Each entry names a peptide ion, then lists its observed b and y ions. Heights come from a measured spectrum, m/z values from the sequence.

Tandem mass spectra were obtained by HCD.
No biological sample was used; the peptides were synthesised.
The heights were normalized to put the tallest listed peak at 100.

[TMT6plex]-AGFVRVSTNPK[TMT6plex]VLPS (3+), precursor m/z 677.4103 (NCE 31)
203.1026: 100.00 y2;
301.2073: 15.00 b1;
316.1867: 20.01 y3;
380.7370: 25.00 b5++;
505.2972: 10.00 b3;
524.3110: 5.00 b8++;
581.3325: 35.01 b9++;
604.3656: 15.00 b4;
808.4879: 20.01 b11++;
837.0010: 30.01 y13++;
858.0220: 30.01 b12++;
865.5117: 10.00 y14++;
869.5658: 15.00 y6;
914.5641: 45.02 b13++

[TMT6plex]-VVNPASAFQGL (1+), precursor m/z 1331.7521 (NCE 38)
132.1019: 1.00 y1;
317.1819: 2.00 y3;
329.2386: 100.00 b1;
428.3070: 68.99 b2;
464.2504: 1.00 y4;
542.3500: 93.99 b3;
639.4027: 14.00 b4;
710.4398: 21.00 b5;
790.4094: 2.00 y8;
797.4719: 23.00 b6;
868.5090: 12.00 b7;
1015.5774: 4.00 b8;
1143.6360: 1.00 b9

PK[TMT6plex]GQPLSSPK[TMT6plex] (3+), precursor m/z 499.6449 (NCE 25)
237.1679: 13.00 y2++;
280.6839: 3.00 y3++;
320.7026: 54.00 b4++;
369.2290: 26.00 b5++;
376.2757: 20.00 y1;
425.7710: 62.01 b6++;
429.2683: 85.01 y6++;
455.3179: 5.00 b2;
469.2870: 28.00 b7++;
473.3285: 77.98 y2;
512.3394: 5.00 b3;
512.8030: 26.00 b8++;
560.3605: 34.01 y3;
640.3979: 77.00 b4;
647.3926: 100.00 y4;
760.4766: 13.00 y5;
857.5294: 43.99 y6;
1024.5989: 4.00 b8